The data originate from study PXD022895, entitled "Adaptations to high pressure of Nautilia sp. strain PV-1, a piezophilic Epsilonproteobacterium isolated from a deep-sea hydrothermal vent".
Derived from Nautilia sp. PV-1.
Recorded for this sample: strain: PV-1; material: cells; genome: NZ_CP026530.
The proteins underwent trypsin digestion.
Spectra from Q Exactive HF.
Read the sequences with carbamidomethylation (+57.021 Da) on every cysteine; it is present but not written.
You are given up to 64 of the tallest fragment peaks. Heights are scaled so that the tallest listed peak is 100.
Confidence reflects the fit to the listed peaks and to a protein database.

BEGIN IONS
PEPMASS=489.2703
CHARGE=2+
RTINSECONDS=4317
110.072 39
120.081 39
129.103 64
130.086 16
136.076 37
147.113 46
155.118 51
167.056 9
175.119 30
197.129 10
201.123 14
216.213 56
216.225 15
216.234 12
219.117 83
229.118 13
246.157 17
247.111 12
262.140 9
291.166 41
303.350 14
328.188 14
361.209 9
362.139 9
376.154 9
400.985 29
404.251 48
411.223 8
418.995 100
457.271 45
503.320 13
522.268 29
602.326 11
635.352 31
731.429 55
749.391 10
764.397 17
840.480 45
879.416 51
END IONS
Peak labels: 219.12: a2; 129.10: y1-H2O; 731.43: y7; 404.25: y4; 147.11: y1; 457.27: precursor-CH4SO^2; 291.17: y3; 130.09: y1-NH3; 328.19: internal-VDI; 503.32: y5; 247.11: b2; 362.14: b3; 411.22: b4-CH4SO
Peptide: M(+15.99)VDIVLGSK - very strong, 99%
PTMs: oxidation on M1
Chemical formula: C42H76N10O14S
Calculated mass: 976.5263 Da
Share of listed intensity explained: 39%
Measured neutral mass: 976.526 Da